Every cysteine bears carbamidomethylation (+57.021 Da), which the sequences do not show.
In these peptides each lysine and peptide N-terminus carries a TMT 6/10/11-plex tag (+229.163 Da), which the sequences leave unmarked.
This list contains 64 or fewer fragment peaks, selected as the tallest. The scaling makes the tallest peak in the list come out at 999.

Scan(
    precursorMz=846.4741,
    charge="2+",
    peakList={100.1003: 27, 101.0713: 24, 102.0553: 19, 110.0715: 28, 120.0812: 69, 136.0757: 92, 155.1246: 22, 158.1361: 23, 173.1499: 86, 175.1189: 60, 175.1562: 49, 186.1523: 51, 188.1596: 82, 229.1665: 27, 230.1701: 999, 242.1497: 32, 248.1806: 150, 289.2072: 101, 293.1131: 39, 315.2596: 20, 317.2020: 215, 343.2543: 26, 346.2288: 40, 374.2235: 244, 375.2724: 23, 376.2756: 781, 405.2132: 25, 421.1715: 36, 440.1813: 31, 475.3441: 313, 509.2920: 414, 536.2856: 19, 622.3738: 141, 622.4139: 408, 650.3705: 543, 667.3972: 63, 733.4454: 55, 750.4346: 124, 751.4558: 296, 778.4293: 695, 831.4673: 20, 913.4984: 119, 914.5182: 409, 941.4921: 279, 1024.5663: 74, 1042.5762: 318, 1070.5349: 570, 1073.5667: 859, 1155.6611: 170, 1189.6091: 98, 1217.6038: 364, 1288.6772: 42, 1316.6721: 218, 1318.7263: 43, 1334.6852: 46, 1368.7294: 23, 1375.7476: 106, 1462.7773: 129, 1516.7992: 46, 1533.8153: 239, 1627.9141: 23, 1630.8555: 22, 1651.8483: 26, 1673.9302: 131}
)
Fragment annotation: 376.28 y1 +K, 475.34 y2 +V, 622.41 y3 +F, 751.46 y4 +E, 914.52 y5 +Y, 1042.58 y6 +Q, 1155.66 y7 +I, 1318.73 y8 +Y, 1375.75 y9 +G, 317.20 b1 +S, 374.22 b2 +G, 650.37 b4 +YI, 778.43 b5 +Q, 941.49 b6 +Y, 1070.53 b7 +E, 1217.60 b8 +F, 1316.67 b9 +V, 733.45 y4-H2O, 1024.57 y6-H2O, 289.21 a1, 346.23 a2, 509.29 a3, 622.37 a4, 750.43 a5, 913.50 a6, 1189.61 a8, 1288.68 a9, 242.15 int. IQ, 293.11 int. YE, 405.21 int. YIQ, 421.17 int. QYE, 440.18 int. YEF, 101.07 Imm-Q, 102.06 Imm-E, 120.08 Imm-F, 136.08 Imm-Y, 230.17 tag ion
Peptide: SGYIQYEFVK
ID confidence: 99%
PTMs: only the fixed ones | Chemical formula: C75[13C]8H124N14[15N]2O21 | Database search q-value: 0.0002 | Protein: UDP-N-acetylglucosamine--N-acetylmuramyl-(pentapeptide) pyrophosphoryl-undecaprenol N-acetylglucosamine transferase (murG, P65481) | Stretches of unproven order: none

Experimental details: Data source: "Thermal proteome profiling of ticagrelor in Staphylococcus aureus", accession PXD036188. Source organism: Staphylococcus aureus. Sample conditions: tmt mix: ticagrelor doses and temperatures (2D thermal proteome profiling). The digest was prepared with trypsin. The instrument was Q Exactive.